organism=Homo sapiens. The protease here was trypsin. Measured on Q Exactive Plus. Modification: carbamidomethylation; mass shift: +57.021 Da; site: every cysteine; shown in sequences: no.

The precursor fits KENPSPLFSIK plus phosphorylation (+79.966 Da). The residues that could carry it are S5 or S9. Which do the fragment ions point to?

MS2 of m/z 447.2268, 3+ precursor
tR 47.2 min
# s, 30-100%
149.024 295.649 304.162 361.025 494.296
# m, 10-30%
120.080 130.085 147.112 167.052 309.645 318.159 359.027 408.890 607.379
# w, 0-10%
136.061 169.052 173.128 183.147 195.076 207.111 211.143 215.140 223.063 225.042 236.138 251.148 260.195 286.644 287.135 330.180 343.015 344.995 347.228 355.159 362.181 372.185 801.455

For y3 at 347.228, y4 at 494.296 and y5 at 607.379, S5 gives a match and placement on S9 gives none. The modification is assigned to S5: KENPS(ph)PLFSIK.

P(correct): 99%
Peak labels: 494.296 [y4], 120.080 [immonium F], 147.112 [y1], 130.085 [y1-NH3], 607.379 [y5], 318.159 [b6-H3PO4++], 355.159 [b3-NH3], 347.228 [y3], 260.195 [y2], 372.185 [b3]